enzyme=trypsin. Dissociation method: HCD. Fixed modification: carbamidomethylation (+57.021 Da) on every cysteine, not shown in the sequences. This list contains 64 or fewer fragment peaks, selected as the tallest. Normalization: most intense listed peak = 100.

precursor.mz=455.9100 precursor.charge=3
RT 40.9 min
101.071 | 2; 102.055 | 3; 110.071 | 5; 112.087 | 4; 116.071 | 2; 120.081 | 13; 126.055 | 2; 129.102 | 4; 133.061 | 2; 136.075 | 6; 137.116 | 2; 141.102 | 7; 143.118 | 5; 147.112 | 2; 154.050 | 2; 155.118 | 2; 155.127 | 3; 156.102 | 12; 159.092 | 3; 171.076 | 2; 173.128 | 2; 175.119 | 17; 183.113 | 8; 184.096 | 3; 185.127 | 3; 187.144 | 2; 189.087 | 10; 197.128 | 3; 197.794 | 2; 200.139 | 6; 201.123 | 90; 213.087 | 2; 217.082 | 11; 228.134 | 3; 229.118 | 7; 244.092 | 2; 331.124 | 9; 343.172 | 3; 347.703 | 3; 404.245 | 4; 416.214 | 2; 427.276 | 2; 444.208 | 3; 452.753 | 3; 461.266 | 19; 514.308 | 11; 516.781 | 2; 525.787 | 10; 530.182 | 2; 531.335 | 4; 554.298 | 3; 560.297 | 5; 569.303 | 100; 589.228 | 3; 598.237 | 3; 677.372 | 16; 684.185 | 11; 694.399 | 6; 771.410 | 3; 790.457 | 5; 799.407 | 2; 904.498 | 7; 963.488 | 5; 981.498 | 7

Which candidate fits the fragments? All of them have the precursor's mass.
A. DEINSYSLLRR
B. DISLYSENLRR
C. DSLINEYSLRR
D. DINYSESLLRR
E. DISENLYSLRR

Option E, DISENLYSLRR. Matching b and y ions: 2 for A, 4 for B, 5 for C, 3 for D and 9 for E.

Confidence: 0.99
Peak assignments:
175.119 y1 +R
531.335 y4 +SLR
694.399 y5 +Y
347.703 y5++
404.245 y6++ +L
461.266 y7++ +N
525.787 y8++ +E
569.303 y9++ +S
229.118 b2 +DI
427.276 y3-NH3
514.308 y4-NH3
677.372 y5-NH3
790.457 y6-NH3
904.498 y7-NH3
452.753 y7-NH3++
516.781 y8-H2O++
560.297 y9-H2O++
201.123 a2
189.087 int SE-CO
200.139 int NL-CO
217.082 int SE
228.134 int NL
244.092 int EN
331.124 int SEN
444.208 int ISEN
102.055 imm. E
112.087 imm. R-NH3
136.075 imm. Y